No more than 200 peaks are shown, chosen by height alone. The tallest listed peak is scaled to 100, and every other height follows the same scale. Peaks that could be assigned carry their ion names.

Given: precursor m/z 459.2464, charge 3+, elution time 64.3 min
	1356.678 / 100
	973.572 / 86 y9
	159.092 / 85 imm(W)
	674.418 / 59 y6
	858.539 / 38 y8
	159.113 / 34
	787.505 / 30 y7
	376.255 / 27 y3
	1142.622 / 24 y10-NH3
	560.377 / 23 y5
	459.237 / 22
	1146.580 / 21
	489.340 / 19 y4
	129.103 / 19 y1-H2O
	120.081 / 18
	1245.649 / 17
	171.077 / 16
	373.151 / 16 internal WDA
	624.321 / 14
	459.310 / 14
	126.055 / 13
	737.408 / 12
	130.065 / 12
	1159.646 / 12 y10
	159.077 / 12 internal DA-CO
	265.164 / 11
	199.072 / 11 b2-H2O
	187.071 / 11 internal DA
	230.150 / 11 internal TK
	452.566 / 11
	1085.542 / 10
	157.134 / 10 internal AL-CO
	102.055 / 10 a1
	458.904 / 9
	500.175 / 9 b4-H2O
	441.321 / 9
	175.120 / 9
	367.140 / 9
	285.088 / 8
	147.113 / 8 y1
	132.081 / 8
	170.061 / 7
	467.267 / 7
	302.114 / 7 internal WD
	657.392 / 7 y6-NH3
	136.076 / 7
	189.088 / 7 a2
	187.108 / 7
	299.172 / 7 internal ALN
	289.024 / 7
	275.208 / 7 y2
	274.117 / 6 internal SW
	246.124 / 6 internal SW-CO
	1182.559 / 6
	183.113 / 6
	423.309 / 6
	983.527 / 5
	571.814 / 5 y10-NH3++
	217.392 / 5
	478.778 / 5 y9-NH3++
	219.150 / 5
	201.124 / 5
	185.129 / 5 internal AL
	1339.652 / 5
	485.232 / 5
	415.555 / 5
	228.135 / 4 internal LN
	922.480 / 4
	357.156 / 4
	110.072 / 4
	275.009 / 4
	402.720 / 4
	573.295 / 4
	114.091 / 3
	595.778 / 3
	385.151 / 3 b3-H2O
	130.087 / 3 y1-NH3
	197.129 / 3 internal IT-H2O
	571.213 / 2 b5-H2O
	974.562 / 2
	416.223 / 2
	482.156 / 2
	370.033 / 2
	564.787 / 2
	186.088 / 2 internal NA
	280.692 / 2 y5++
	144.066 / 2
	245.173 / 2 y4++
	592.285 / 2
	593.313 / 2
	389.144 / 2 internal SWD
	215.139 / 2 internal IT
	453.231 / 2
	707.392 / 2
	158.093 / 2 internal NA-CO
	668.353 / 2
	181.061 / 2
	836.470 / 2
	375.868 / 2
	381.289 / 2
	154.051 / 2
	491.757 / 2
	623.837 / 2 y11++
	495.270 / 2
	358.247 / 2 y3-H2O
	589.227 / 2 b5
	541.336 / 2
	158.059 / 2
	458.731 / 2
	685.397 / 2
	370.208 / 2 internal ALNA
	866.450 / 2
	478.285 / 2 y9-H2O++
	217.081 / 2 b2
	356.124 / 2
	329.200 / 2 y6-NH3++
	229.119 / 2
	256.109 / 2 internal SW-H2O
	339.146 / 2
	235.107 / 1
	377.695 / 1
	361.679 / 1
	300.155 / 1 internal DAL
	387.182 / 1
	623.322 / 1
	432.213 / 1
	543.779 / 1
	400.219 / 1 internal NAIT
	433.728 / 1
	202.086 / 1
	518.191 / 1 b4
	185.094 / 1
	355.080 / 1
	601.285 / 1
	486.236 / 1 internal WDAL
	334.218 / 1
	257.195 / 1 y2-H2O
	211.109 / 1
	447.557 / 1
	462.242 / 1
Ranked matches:
1. ESWDALNAITKK - 99%
Modified residues: none
Share of listed intensity explained: 53%
Bond coverage: 11 of 11
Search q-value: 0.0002
Source protein: Stalled ribosome sensor GCN1 (GCN1, Q92616)
Location: 2211-2222
Precursor neutral mass: 1374.717 Da
Stretches of unproven order: none

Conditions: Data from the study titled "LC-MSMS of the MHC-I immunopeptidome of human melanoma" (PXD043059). The sample comes from Homo sapiens. Experimental condition: extract: MHC class I immunoprecipitated peptides. Protease digestion: not performed. Instrument for these spectra: orbitrap.